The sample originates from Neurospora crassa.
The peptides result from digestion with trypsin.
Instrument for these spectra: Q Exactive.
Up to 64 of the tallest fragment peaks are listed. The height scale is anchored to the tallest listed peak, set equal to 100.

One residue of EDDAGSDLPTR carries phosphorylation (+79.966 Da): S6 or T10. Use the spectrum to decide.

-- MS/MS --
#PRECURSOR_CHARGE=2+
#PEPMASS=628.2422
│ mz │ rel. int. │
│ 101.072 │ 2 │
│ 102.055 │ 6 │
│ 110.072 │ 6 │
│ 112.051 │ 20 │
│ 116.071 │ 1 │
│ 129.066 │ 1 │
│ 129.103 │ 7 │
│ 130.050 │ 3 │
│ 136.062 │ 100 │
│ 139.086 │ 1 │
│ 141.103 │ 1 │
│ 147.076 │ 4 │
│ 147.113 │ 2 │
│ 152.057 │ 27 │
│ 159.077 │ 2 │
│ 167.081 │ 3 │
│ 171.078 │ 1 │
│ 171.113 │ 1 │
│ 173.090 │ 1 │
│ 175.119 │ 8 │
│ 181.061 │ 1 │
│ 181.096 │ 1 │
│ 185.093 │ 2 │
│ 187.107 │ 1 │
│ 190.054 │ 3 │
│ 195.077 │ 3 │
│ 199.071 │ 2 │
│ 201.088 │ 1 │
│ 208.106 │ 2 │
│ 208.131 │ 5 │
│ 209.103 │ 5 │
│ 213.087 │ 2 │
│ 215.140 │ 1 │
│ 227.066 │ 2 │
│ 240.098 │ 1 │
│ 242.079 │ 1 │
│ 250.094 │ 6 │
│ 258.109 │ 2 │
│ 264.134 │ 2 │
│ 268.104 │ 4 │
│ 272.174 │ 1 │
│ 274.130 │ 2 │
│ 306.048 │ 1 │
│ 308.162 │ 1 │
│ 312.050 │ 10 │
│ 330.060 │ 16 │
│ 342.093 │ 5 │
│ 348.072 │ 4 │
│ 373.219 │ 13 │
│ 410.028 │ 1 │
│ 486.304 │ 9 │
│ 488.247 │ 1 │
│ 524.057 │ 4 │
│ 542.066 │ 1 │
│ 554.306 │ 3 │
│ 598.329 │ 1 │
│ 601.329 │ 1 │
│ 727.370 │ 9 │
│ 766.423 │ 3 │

With the modification at S6, the peptide reads EDDAGS(+79.97)DLPTR. S6, not T10, is consistent with y3 at 373.219, y4 at 486.304 and y5 at 601.329.

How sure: highly likely, 90%
Peak labels: [(102.06, "a1"), (175.12, "y1"), (227.07, "b2-H2O"), (342.09, "b3-H2O"), (373.22, "y3"), (486.30, "y4"), (601.33, "y5"), (727.37, "y7-H3PO4")]